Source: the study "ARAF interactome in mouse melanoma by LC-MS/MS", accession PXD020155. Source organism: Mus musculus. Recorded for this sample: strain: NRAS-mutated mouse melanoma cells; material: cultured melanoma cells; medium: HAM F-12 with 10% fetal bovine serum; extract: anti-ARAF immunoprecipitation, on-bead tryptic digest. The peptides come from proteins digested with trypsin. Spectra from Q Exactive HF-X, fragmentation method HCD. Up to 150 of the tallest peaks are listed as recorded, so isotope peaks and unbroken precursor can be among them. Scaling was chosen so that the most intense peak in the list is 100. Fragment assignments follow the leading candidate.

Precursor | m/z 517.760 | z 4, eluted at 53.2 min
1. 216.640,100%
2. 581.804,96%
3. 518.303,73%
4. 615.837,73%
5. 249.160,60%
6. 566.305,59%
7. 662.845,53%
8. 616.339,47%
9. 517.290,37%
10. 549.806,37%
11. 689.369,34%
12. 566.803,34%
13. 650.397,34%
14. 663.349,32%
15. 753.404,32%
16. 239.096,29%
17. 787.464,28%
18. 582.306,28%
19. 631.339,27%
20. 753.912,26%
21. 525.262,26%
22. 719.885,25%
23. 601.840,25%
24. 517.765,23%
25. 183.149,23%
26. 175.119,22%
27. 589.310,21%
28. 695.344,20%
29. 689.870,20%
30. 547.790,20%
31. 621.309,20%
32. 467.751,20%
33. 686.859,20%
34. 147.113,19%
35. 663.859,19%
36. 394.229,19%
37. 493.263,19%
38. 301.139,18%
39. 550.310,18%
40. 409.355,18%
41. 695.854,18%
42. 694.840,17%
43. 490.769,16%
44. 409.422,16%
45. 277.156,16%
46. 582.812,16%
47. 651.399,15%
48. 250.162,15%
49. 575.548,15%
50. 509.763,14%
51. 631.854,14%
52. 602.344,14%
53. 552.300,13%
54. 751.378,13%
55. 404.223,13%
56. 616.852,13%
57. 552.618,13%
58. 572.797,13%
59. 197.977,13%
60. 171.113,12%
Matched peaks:
m/z 147.113: y1 +K
m/z 650.397: y5
m/z 787.464: y6 +H
m/z 394.229: y6++
m/z 467.751: y7++ +M(ox)
m/z 525.262: y8++ +D
m/z 581.804: y9++ +L
m/z 631.339: y10++ +V
m/z 695.854: y11++ +E
m/z 277.156: b2 +LY
m/z 493.263: y8-CH4SO++
m/z 549.806: y9-CH4SO++
m/z 572.797: y9-H2O++
m/z 663.859: y11-CH4SO++
m/z 686.859: y11-H2O++
m/z 751.378: y12-NH3++
m/z 249.160: a2
m/z 250.162: a2 iso1
m/z 550.310: y9-CH4SO++ iso1
m/z 582.306: y9++ iso1
m/z 582.812: y9++ iso2
m/z 651.399: y5 iso1
Proposed peptide: LYASDQEVLDM(ox)HSFLRK, 0.99
Molecular formula: C91H142N24O29S
Monoisotopic mass: 2067.0095 Da
Matched intensity: 35%
Bond coverage: 9 of 16
Protein: Protein PML (Pml, Q60953)
Observed mass: 2067.011 Da
Residues the ladder does not order: L1-Y2, A3-Q6, S13-R16